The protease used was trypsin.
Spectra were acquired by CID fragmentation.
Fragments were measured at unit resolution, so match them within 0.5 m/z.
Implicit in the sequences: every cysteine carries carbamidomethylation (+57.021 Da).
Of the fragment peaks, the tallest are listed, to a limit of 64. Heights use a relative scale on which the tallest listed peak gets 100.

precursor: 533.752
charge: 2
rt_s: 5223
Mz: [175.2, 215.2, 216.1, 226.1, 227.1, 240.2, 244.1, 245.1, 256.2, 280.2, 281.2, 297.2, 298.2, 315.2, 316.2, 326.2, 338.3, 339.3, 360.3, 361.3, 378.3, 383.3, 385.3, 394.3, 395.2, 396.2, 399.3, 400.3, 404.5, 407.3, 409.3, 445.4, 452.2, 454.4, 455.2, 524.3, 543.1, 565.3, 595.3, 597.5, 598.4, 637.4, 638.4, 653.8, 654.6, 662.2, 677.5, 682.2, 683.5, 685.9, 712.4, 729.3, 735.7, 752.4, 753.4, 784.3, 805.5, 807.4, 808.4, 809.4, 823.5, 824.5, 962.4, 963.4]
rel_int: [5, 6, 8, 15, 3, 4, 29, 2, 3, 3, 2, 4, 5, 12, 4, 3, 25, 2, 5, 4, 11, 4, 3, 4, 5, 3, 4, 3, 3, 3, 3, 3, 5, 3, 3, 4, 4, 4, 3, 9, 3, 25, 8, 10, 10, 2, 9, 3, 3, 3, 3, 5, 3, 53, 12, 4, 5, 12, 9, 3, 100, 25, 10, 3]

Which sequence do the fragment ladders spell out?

With a charge of 2+, the precursor at m/z 533.752 amounts to 1065.489 Da as a neutral molecule.

We read the y series from the C-terminus, starting from water plus a proton (19.018):
y1 175.2: +156.2 = R
y2 338.3: +163.1 = Y
y3 524.3: +186.0 = W
y4 637.4: +113.1 = L/I
y5 752.4: +115.0 = D
y6 823.5: +71.1 = A
The last y ion falls 243.0 short of MH+, which corresponds to possibly D + K/Q, or E + N, or G + W, or R + S

b series, N-terminal end first, starting from the mass of a proton (1.007):
b2 244.1: +243.1 = possibly D + K/Q, or E + N, or G + W, or R + S
b3 315.2: +71.1 = A
b? 729.3: +414.1 = unidentified residues
Last b -> MH+ - H2O (whole peptide): 319.2 = possibly R + Y

The steps fix [243.1 Da]ADLWYR, where a mass stands for residues that they leave open. Read L as L or I.

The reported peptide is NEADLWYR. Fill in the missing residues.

Gap 243.1 -> NE (243.086)
Peptide mass: 1065.488 Da (calculated).

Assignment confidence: almost certain
Identified fragments: y6 (823.5); y5 (752.4); b2 (244.1); y6 M+1 (824.5); y2 (338.3); y4 (637.4); b2-18 (226.1); y5 M+1 (753.4); b3 (315.2); a2 (216.1); y4 M+1 (638.4); y6-18 (805.5); b6 (729.3); y1 (175.2); b3-17 (298.2); b3-18 (297.2); y3 (524.3); b6-17 (712.4)